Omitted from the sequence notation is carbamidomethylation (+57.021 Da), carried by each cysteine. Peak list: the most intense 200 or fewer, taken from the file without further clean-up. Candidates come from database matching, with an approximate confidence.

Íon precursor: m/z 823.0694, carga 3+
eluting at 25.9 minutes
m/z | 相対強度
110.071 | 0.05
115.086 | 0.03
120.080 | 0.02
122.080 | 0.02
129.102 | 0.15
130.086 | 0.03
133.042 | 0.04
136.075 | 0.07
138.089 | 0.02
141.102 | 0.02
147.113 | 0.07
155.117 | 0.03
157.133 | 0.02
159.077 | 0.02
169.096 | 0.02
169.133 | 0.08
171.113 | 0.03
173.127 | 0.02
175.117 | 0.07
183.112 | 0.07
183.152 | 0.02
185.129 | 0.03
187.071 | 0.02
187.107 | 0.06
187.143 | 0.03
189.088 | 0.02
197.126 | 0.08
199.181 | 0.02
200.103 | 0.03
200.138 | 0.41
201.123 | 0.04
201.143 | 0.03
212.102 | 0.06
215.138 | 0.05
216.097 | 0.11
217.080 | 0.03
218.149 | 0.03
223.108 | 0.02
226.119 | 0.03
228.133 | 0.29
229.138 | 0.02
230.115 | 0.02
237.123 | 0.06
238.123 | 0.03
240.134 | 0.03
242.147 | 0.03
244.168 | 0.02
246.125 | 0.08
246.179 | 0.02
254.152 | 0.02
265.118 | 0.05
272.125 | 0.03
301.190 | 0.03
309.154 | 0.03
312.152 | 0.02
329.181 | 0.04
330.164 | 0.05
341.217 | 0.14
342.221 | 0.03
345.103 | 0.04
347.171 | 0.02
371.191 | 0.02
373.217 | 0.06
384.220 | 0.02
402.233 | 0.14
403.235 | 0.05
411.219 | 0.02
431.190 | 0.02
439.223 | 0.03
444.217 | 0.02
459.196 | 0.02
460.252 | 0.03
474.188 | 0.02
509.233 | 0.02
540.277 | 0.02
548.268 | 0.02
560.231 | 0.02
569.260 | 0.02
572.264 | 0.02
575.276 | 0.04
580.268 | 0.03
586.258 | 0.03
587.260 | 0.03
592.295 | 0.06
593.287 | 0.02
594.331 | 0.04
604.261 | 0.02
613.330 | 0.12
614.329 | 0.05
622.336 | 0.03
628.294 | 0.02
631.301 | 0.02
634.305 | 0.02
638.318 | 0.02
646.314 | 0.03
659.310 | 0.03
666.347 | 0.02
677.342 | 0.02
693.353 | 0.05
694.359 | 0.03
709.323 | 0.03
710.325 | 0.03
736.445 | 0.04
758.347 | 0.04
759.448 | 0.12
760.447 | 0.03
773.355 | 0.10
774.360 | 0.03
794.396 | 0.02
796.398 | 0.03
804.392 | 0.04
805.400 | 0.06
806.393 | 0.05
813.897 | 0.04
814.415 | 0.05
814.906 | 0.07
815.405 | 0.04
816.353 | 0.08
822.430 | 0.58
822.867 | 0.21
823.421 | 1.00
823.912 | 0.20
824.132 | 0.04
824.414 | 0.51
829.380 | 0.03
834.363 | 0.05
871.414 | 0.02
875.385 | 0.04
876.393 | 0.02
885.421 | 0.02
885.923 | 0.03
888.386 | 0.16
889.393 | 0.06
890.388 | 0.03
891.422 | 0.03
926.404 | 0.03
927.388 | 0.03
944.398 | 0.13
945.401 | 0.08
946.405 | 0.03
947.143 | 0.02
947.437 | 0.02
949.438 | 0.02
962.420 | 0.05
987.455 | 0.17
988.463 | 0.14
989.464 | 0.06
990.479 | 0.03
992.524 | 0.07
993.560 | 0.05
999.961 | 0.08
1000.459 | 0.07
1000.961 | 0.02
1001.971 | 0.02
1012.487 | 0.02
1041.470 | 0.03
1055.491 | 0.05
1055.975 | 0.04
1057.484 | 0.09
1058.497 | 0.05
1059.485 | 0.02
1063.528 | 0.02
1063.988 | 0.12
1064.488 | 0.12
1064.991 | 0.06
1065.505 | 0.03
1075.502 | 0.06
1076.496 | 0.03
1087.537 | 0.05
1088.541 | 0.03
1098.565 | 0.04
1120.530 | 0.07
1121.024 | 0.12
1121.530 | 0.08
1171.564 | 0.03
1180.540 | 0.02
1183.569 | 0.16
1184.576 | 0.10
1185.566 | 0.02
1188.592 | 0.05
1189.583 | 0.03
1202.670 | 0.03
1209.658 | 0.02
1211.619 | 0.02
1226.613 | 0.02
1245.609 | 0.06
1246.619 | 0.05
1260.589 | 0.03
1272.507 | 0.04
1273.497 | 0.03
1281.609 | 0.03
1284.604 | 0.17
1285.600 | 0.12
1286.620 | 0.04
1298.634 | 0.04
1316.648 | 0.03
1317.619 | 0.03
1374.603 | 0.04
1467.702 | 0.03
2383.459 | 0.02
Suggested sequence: NLIQTEGRGEADPVVDCPNPSAK, probability 99%
Elemental formula: C102H167N31O38S
Precursor mass error: +2.2 ppm
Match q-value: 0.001
Neutral mass: 2466.186 Da
Stretches of unproven order: N1-L2, E6-D12, P13-V14, P18-N19, P20-S21
Ions assigned: 129.102 [y1-H2O], 130.086 [y1-NH3], 133.042 [immonium C(cam)], 147.113 [y1], 200.138 [a2], 201.123 [y2-NH3], 201.143 [a2 isotope], 218.149 [y2], 228.133 [b2], 229.138 [b2 isotope], 309.154 [int(PNP)], 312.152 [int(DPV)], 341.217 [b3], 342.221 [b3 isotope], 384.220 [y4-H2O], 402.233 [y4], 403.235 [y4 isotope], 411.219 [int(DPVV)], 444.217 [int(TEGR)], 592.295 [y11++], 613.330 [y6], 614.329 [y6 isotope], 634.305 [b12-NH3++], 773.355 [y7], 774.360 [y7 isotope], 888.386 [y8], 889.393 [y8 isotope], 890.388 [y8 2nd isotope], 949.438 [y18++], 987.455 [y9], 988.463 [y9 isotope], 989.464 [y9 2nd isotope], 999.961 [y19++], 1000.459 [y19++ isotope], 1000.961 [y19++ 2nd isotope], 1063.988 [y20++], 1064.488 [y20++ isotope], 1064.991 [y20++ 2nd isotope], 1120.530 [y21++], 1121.024 [y21++ isotope], 1121.530 [y21++ 2nd isotope], 1183.569 [y11], 1184.576 [y11 isotope], 1284.604 [b12], 1285.600 [b12 isotope]

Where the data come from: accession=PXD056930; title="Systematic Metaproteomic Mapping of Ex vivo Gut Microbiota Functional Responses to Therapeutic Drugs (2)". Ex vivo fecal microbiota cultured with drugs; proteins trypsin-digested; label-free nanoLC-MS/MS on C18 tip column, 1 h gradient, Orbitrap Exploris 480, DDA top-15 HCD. Recorded for this sample: organism: human gut metagenome; material: feces (ex vivo cultured gut microbiota). Cleavage enzyme: trypsin. Measured on Orbitrap Exploris 480 (HCD).